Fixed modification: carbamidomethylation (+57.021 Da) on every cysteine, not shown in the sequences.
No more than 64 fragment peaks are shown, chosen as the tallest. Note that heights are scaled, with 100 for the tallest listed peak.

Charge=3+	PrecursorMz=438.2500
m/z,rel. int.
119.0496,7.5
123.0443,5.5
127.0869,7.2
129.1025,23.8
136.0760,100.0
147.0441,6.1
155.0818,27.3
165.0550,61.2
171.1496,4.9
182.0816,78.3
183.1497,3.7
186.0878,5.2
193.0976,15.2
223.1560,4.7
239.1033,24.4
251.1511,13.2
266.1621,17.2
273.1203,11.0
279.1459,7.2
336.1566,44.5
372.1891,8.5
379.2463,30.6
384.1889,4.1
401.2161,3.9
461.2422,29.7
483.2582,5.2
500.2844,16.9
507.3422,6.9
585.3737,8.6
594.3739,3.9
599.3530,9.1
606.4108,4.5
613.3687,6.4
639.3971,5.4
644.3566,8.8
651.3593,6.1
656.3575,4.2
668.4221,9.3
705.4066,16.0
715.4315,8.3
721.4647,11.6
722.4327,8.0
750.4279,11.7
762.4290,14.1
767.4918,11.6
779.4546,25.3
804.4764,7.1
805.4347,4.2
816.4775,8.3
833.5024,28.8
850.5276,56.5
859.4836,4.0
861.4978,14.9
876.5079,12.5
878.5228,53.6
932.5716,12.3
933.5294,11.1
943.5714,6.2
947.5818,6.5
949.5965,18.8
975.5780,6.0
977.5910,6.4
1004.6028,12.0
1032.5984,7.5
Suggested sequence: KHLKSGQVVPGY
Confidence: 99%
Formula: C60H97N17O16; Calculated monoisotopic mass: 1311.7299 Da; Mass error: -1.3 ppm; Matched intensity: 56%; Backbone bonds with an ion: 9 of 11; Source protein: Probable citrate synthase, mitochondrial (cts-1, P34575); Neutral mass: 1311.728 Da; Residues whose order the peaks leave open: K1-H2, G6-Q7
Annotated peaks: 127.0869 internal PG-CO | 136.0760 imm Y | 155.0818 internal PG | 182.0816 y1 | 186.0878 internal GQ | 223.1560 internal HL-CO | 239.1033 y2 | 251.1511 internal HL | 266.1621 b2 | 273.1203 internal SGQ | 336.1566 y3 | 372.1891 internal SGQV | 379.2463 b3 | 401.2161 internal KSGQ | 507.3422 b4 | 594.3739 b5 | 762.4290 b7-NH3 | 779.4546 b7 | 850.5276 a8 | 861.4978 b8-NH3 | 878.5228 b8 | 949.5965 a9 | 977.5910 b9

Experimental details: Sample organism: Caenorhabditis elegans. Recorded for this sample: strain: syp-4::ha(ie29); gfp::cosa-1(meIs8); genotype: HA-tagged SYP-4, GFP-tagged COSA-1; material: meiotic nuclei from germline; time: young adult (48 hours after L1); medium: peptone-enriched nematode growth medium with E. coli OP50; treatment: bait: anti-HA antibody (SYP-4::HA); extract: anti-HA immunoprecipitation, in-gel digestion. Protease: chymotrypsin.